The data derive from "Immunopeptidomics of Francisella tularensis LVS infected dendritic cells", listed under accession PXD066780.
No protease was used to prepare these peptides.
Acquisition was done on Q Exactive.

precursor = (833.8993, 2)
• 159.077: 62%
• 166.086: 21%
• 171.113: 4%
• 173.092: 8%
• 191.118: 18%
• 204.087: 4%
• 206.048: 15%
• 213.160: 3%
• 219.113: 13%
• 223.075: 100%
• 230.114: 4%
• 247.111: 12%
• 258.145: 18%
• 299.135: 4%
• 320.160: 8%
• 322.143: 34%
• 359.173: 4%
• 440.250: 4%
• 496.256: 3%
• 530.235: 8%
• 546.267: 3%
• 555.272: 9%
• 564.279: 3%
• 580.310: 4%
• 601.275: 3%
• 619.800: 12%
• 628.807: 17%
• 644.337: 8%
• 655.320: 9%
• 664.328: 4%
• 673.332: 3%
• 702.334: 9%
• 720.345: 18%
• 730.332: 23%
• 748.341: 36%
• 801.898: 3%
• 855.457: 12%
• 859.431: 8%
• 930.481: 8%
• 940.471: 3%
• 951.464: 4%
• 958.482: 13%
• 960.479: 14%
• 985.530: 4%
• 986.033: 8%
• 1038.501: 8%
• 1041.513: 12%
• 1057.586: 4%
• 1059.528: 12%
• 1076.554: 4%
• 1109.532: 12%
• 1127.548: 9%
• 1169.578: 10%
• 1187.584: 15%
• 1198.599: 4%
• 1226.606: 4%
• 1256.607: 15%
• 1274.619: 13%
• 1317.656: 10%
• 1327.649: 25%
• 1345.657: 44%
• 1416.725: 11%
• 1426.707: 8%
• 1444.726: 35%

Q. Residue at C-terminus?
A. Glycine, G.

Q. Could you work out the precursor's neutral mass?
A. Take the m/z, subtract 1.00728, multiply what remains by 2, and you get 1665.784 Da.

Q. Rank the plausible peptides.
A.
- FATGFSHPLTQSAVM[Oxidation]G, probability 99%

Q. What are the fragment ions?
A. 223.075 -> y2, 322.143 -> y3, 219.113 -> b2, 320.160 -> b3, 748.341 -> b7, 958.482 -> b9, 1059.528 -> b10, 1187.584 -> b11, 1274.619 -> b12, 1345.657 -> b13, 673.332 -> b13²⁺, 1444.726 -> b14, 159.077 -> y2-CH4SO, 258.145 -> y3-CH4SO, 855.457 -> y9-CH4SO, 1038.501 -> y10-H2O, 359.173 -> b4-H2O, 730.332 -> b7-H2O, 940.471 -> b9-H2O, 1041.513 -> b10-H2O, 1169.578 -> b11-H2O, 1256.607 -> b12-H2O, 628.807 -> b12-H2O²⁺, 1327.649 -> b13-H2O, 664.328 -> b13-H2O²⁺, 1426.707 -> b14-H2O, 191.118 -> a2, 720.345 -> a7, 930.481 -> a9, 1317.656 -> a13, 1416.725 -> a14, 801.898 -> prec-CH4SO²⁺, 171.113 -> int(AV), 173.092 -> int(AT), 230.114 -> int(TQ), 247.111 -> int(VM[Oxidation]), 440.250 -> int(PLTQ)

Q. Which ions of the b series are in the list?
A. b2, b3, b7, b9, b10, b11, b12, b13 and b14.

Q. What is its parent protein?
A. Cytochrome b-245 chaperone 1 (Cybc1, Q3TYS2, Mus musculus), residues 130 to 145.

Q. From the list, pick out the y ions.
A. y2 and y3.

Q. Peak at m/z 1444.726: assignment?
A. m/z 1444.726, ion b14, the first 14 residues (FATGFSHPLTQSAV), charge 1+.